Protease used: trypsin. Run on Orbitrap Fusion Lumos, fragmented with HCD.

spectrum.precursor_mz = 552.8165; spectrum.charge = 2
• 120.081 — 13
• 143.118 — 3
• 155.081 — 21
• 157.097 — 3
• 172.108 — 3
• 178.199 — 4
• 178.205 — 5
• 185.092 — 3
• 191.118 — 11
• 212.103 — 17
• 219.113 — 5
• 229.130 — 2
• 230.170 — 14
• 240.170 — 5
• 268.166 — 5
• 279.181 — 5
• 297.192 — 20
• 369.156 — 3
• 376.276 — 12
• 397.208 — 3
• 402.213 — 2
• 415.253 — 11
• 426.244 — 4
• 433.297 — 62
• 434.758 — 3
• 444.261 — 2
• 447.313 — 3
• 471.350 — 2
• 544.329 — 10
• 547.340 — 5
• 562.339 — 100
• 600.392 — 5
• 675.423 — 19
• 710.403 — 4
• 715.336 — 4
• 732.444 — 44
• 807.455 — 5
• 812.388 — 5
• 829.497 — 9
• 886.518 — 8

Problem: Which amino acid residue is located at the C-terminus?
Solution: Lysine [K].

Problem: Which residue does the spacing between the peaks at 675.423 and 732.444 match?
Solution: Peak-to-peak difference 57.021; matches glycine (G), residue mass 57.021.

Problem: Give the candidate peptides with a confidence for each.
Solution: AFGPGIEGK(tmt)
Confidence: 99%

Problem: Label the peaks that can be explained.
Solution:
120.081: immonium F
155.081: GP internal
191.118: a2+
212.103: GPG internal
219.113: b2+
230.170: tag ion
268.166: PGI internal
376.276: y1+
397.208: PGIE internal
415.253: y6++
433.297: y2+
434.758: y7-H2O++
544.329: y3-H2O+
562.339: y3+
675.423: y4+
732.444: y5+
829.497: y6+
886.518: y7+